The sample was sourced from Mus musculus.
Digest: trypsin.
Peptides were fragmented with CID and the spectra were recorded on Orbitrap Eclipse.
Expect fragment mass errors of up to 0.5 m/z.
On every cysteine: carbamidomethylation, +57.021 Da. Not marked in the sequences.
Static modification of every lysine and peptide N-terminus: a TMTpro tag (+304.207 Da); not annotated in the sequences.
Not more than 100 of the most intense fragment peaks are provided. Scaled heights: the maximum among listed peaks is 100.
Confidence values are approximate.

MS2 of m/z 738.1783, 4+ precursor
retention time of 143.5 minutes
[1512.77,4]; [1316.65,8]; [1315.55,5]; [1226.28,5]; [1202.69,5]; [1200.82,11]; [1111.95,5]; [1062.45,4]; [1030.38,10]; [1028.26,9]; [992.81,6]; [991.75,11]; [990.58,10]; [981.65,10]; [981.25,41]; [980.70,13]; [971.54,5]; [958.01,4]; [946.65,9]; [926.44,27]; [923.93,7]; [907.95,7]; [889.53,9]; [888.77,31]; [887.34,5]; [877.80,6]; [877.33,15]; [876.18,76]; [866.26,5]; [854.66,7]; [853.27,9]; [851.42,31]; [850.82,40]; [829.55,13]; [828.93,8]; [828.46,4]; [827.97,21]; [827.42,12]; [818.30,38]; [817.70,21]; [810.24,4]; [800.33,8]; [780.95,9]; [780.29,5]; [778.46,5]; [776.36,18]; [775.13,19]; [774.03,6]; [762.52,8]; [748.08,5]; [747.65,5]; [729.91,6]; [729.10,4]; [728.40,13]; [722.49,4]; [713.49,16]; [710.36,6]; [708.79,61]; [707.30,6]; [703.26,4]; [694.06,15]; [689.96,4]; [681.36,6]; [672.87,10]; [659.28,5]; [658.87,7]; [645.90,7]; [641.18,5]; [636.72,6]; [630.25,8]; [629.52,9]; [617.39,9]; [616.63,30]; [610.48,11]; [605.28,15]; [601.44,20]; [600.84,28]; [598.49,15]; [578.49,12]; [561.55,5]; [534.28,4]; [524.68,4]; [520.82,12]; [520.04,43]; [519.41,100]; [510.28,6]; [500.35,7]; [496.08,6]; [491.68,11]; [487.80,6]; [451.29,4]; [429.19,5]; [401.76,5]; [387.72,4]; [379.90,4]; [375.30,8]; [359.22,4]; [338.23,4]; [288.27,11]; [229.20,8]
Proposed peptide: SNVKPNSGELDPLYVVEVLLR (confidence 99%)
Modified residues: only the fixed ones | Chemical formula: C121[13C]14H223N29[15N]4O39 | Backbone bonds with an ion: 12 of 20 | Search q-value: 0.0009 | Species: Mus musculus | Order not shown by the fragments: S1-V3, P5-N6, S7-L10, V18-L19, L20-R21
Assignments: 519.41 = b4^2+, 818.30 = b10^2+, 851.42 = y15^2+, 600.84 = y10^2+, 605.28 = b3, 980.70 = b13^2+, 728.40 = y6, 827.42 = y7, 1200.82 = y10, 288.27 = y2, 990.58 = y8, 629.52 = y5, 923.93 = b12^2+, 500.35 = y4, 710.36 = y6-H2O